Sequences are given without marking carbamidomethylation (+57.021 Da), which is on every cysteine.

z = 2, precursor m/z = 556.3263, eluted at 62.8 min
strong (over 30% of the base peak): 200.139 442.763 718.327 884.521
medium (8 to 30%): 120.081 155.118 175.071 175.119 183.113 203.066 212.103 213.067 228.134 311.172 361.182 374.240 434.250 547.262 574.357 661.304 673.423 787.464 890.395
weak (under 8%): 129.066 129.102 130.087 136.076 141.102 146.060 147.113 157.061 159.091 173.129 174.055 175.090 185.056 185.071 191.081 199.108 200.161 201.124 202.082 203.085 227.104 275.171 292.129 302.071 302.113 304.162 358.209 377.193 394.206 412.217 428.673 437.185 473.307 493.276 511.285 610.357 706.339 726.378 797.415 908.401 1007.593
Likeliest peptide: NLPNVTVVGAK
Confidence: 0.99
Modified residues: none
Molecular formula: C49H86N14O15
Backbone bonds with an ion: 8 of 10
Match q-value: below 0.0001
Taxon: Liquorilactobacillus hordei
Neutral mass: 1110.638 Da
Matched peaks: internal GA (129.066), y1-H2O (129.102), y1-NH3 (130.087), y1 (147.113), a2 (200.139), y2-NH3 (201.124), internal PN (212.103), b2 (228.134), y3 (275.171), internal PNV (311.172), y4 (374.240), internal PNVT (412.217), y9-NH3++ (434.250), y9++ (442.763), y5 (473.307), internal PNVTV (511.285), y6 (574.357), internal PNVTVV (610.357), y7 (673.423), y8 (787.464), y9 (884.521)

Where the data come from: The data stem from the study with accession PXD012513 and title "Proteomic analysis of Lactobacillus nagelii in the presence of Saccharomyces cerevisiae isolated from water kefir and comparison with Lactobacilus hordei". The sample: organism: Liquorilactobacillus hordei; strain: TMW 1.1822; material: whole culture cells; treatment: none (single culture); time: 10 hour; medium: water kefir medium. Digestion enzyme: trypsin. These are HCD spectra acquired on Q Exactive HF.